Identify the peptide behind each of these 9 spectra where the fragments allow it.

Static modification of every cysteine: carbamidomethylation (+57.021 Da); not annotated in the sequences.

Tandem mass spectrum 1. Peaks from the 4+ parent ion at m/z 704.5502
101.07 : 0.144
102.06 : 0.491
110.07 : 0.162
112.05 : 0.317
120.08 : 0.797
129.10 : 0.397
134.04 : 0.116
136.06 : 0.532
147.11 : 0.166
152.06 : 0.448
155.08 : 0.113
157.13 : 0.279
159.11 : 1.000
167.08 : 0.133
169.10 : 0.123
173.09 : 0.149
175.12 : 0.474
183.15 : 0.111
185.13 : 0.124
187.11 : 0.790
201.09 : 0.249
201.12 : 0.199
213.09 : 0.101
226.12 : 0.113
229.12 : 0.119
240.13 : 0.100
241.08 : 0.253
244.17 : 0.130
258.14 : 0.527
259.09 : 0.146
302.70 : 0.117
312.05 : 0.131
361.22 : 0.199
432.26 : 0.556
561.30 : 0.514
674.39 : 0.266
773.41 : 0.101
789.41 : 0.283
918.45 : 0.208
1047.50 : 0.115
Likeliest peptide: SVAIGANKGDS(ph)DDEEEAEEDLEASVR
P(correct): 0.90
Next best: nothing close
Chemical formula: C109H176N31O54P | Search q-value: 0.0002 | Protein match: Chromatin remodeling complex subunit (arp-5, Q7S9F3)
Explained peaks: y(1) 175.12, y(3) 361.22, y(4) 432.26, y(5) 561.30, y(6) 674.39, y(7) 789.41, y(8) 918.45, y(9) 1047.50, b(2) 187.11, b(3) 258.14, b(2)-H2O 169.10, b(3)-H2O 240.13, a(2) 159.11, int AI-CO 157.13, int EA-CO 173.09, int AI 185.13, int EA 201.09, int DL-CO 201.12, int DL 229.12, int EE-H2O 241.08, int EE 259.09, Imm-E 102.06

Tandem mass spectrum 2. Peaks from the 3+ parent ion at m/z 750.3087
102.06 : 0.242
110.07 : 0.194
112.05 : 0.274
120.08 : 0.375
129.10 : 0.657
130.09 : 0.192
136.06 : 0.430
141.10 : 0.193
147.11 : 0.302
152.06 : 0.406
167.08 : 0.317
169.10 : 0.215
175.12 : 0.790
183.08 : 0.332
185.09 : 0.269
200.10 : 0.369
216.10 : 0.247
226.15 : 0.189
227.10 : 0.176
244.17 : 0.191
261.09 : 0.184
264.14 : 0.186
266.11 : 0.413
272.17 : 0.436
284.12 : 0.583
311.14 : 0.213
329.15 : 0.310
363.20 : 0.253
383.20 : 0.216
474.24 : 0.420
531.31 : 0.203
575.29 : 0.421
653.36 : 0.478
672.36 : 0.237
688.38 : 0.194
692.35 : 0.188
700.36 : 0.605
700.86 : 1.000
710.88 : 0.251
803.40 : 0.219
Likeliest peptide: AQEMEIDTTS(ph)MEDLTGNGAR
P(correct): 0.60
Next best: AQEMEIDTT(ph)SMEDLTGNGAR [0.15]; AQEMEIDT(ph)TSMEDLTGNGAR [0.15]
Localization is not certain.
Protein match: G-protein coupled receptor (gpr-3, Q7S0B5)
Explained peaks (top candidate): y(1) 175.12, y(5) 474.24, y(6) 575.29, y(7) 688.38, y(8) 803.40, b(2) 200.10, b(3) 329.15, b(2)-NH3 183.08, b(3)-H2O 311.14, Imm-E 102.06

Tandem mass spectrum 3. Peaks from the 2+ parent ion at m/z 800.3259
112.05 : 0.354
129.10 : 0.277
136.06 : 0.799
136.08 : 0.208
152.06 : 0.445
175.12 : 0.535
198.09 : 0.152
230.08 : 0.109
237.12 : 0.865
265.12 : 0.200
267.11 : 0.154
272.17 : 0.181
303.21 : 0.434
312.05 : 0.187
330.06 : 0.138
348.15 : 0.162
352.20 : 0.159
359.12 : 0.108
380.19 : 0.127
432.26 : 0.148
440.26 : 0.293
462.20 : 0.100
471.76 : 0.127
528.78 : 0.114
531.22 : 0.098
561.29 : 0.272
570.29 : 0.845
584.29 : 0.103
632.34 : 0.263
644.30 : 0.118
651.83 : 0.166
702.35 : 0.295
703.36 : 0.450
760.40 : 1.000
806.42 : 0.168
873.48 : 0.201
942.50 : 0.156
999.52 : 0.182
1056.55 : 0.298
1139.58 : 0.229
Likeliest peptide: TYT(ph)GGS(ph)IGAAEEKR
P(correct): 0.90
Next best: T(ph)YTGGS(ph)IGAAEEKR [0.05]
Localization is not certain.
Chemical formula: C60H100N18O29P2 | Protein match: PAP2 domain-containing protein (NCU02755, Q7SCX9)
Explained peaks (top candidate): y(1) 175.12, y(2) 303.21, y(3) 432.26, y(4) 561.29, y(5) 632.34, y(7) 760.40, y(8) 873.48, b(2) 265.12, y(9)-H3PO4 942.50, y(9)-H3PO4²⁺ 471.76, y(10)-H3PO4 999.52, y(11)-H3PO4 1056.55, y(11)-H3PO4²⁺ 528.78, b(3)-H3PO4 348.15, b(5)-H3PO4 462.20, a(2) 237.12, Imm-Y 136.08

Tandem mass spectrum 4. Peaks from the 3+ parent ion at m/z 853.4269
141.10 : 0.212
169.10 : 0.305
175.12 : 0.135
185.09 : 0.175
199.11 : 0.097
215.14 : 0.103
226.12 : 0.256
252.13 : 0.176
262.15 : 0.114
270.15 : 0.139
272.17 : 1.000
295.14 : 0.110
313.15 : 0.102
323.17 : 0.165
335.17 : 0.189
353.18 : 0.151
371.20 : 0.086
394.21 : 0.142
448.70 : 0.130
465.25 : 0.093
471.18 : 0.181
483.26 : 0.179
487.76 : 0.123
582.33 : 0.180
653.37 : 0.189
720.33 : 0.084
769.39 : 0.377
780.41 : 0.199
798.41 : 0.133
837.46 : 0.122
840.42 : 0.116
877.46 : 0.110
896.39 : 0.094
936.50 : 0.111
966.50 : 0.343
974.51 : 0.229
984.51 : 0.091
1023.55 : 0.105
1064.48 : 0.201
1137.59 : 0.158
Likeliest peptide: PGASVAVAPTTAPATTTPAPTSAST(ph)PR
P(correct): 0.65
Next best: PGASVAVAPTTAPATTTPAPTS(ph)ASTPR [0.10]; PGASVAVAPTTAPATTTPAPTSAS(ph)TPR [0.10]
Localization is not certain.
Protein match: C2H2 finger domain-containing protein (NCU06503, U9W2T4)
Explained peaks (top candidate): y(1) 175.12, y(2) 272.17, y(8) 896.39, y(8)²⁺ 448.70, y(10) 1064.48, b(3) 226.12, b(4) 313.15, b(6) 483.26, b(7) 582.33, b(8) 653.37, b(12) 1023.55, y(8)-H3PO4 798.41, y(10)-H3PO4 966.50, b(4)-H2O 295.14, b(5)-H2O 394.21, b(6)-H2O 465.25, int AP-CO 141.10, int AP 169.10, int PT 199.11, int APT-H2O 252.13, int APT 270.15, int APTT 371.20

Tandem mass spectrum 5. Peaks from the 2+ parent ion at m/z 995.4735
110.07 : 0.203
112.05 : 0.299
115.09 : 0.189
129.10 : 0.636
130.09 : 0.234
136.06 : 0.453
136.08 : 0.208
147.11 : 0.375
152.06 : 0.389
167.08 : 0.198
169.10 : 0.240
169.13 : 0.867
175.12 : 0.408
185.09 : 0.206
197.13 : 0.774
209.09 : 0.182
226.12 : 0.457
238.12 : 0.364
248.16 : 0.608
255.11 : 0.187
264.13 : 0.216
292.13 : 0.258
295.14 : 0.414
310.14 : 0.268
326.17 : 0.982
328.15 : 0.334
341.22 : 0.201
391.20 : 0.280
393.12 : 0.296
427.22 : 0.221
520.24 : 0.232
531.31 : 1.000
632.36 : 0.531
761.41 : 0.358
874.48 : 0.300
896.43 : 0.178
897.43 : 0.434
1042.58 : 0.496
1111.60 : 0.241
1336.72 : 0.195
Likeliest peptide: (ac)-STPVEPQS(ph)PALETPSVTK
P(correct): 0.99
Next best: nothing close
Chemical formula: C83H137N20O34P | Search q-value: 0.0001 | Protein match: S-adenosyl-L-methionine-dependent methyltransferase (NCU07815, Q7SBE9)
Explained peaks: y(1) 147.11, y(2) 248.16, y(5) 531.31, y(6) 632.36, y(7) 761.41, y(8) 874.48, y(10) 1042.58, b(3) 328.15, b(4) 427.22, y(1)-H2O 129.10, y(1)-NH3 130.09, y(11)-H3PO4 1111.60, y(13)-H3PO4 1336.72, b(3)-H2O 310.14, int PVE 326.17, int PQS(ph) 393.12

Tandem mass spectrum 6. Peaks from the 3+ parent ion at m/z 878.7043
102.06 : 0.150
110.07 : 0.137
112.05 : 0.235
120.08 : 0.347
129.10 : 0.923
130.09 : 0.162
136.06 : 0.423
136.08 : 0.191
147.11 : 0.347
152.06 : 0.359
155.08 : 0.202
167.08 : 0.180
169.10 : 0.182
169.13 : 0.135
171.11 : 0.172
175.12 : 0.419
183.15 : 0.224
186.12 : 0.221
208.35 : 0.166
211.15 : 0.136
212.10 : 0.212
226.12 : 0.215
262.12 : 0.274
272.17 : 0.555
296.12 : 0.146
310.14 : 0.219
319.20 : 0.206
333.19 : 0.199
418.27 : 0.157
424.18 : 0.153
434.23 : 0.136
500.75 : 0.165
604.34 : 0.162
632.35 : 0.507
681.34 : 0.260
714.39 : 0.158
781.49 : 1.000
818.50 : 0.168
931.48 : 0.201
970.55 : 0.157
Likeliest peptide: FGGVGSAGGLNPET(ph)PDS(ph)PTEADVTAK
P(correct): 0.80
Next best: FGGVGS(ph)AGGLNPETPDS(ph)PTEADVTAK [0.10]
Localization is not certain.
Protein match: Calcium-transporting ATPase (nca-2, Q1K6I5)
Explained peaks (top candidate): y(1) 147.11, y(3) 319.20, y(4) 418.27, y(6) 604.34, y(9) 931.48, b(3) 262.12, y(1)-H2O 129.10, y(1)-NH3 130.09, y(10)-H3PO4²⁺ 500.75, Imm-E 102.06, Imm-F 120.08

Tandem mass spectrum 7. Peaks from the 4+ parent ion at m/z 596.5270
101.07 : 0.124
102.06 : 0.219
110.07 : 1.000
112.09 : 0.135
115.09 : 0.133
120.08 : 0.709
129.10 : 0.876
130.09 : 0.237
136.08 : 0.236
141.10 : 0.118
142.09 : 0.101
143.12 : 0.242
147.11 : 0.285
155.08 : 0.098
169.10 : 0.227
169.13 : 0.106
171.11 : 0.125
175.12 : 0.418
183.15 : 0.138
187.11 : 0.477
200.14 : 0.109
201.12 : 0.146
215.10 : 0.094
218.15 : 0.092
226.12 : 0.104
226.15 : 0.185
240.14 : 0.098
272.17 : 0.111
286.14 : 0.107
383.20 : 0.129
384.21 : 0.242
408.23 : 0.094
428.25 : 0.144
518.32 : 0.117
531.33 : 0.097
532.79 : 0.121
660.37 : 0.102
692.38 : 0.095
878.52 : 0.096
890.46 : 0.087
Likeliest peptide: KASDIS(ph)AHQPGSSFTEEDKLR
P(correct): 0.25
Next best: KAS(ph)DISAHQPGSSFTEEDKLR [0.25]; KASDISAHQPGS(ph)SFTEEDKLR [0.20]; KASDISAHQPGSS(ph)FTEEDKLR [0.15]
Localization is not certain.
Protein match: Transcription initiation factor TFIID subunit 2 (NCU02052, V5IP24)
Explained peaks (top candidate): y(1) 175.12, y(4) 531.33, y(5) 660.37, y(7) 890.46, b(2) 200.14, Imm-Q 101.07, Imm-E 102.06, Imm-H 110.07, Imm-R-NH3 112.09, Imm-F 120.08

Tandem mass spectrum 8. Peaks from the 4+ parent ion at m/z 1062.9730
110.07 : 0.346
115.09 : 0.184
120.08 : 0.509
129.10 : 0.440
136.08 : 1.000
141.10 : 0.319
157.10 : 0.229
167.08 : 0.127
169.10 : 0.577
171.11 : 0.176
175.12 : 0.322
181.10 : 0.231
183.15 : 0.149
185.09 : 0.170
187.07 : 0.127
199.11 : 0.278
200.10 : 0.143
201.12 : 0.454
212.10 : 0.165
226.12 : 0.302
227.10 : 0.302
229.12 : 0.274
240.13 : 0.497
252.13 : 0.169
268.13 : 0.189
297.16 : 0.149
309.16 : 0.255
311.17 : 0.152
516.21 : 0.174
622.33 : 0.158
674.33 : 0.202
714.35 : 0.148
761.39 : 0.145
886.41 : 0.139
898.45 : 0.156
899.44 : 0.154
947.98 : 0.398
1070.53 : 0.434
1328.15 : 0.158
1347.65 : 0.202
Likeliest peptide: GVSYSPTSLGEDAYS(ph)PTAMDPIASHWTPSHQHSNSLGQR
P(correct): 0.20
Next best: GVSYS(ph)PTSLGEDAYSPTAMDPIASHWTPSHQHSNSLGQR [0.15]; GVSYSPTS(ph)LGEDAYSPTAMDPIASHWTPSHQHSNSLGQR [0.05]; GVS(ph)YSPTSLGEDAYSPTAMDPIASHWTPSHQHSNSLGQR [0.05]
Localization is not certain.
Explained peaks (top candidate): y(1) 175.12, y(7) 761.39, y(8) 898.45, y(12) 1347.65, y(12)²⁺ 674.33, y(15)²⁺ 886.41, y(19)²⁺ 1070.53, y(24)²⁺ 1328.15, b(2) 157.10, b(3)-H2O 226.12, a(2) 129.10, int PTAMD 516.21, Imm-H 110.07, Imm-Y 136.08

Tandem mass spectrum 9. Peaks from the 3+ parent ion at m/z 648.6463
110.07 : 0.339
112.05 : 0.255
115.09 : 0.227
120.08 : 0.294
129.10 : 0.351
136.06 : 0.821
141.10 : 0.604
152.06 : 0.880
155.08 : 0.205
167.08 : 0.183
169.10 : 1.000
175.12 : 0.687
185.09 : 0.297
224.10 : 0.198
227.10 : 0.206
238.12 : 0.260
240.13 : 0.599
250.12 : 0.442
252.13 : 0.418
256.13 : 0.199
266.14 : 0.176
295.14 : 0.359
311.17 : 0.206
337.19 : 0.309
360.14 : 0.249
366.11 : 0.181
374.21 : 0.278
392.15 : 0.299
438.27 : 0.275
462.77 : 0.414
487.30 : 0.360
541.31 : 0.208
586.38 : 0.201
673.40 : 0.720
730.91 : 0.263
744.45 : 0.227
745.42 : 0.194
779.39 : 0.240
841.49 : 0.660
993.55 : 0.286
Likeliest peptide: EGPGSAPAAPST(ph)PASVIAQR
P(correct): 0.60
Next best: EGPGSAPAAPS(ph)TPASVIAQR [0.20]; EGPGS(ph)APAAPSTPASVIAQR [0.10]
Localization is not certain.
Protein match: Fimbrin (fim, Q7RVP7)
Explained peaks (top candidate): y(1) 175.12, y(3) 374.21, y(4) 487.30, y(5) 586.38, y(6) 673.40, y(7) 744.45, y(8) 841.49, y(9)-H3PO4²⁺ 462.77, a(3) 256.13, int APA 240.13, int APAA 311.17, int PAAP 337.19, int PST(ph) 366.11

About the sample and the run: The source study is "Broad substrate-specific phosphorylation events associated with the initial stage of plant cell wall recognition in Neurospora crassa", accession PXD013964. This one is from Neurospora crassa. Enzymatic digestion was performed using trypsin. MS instrument: Q Exactive.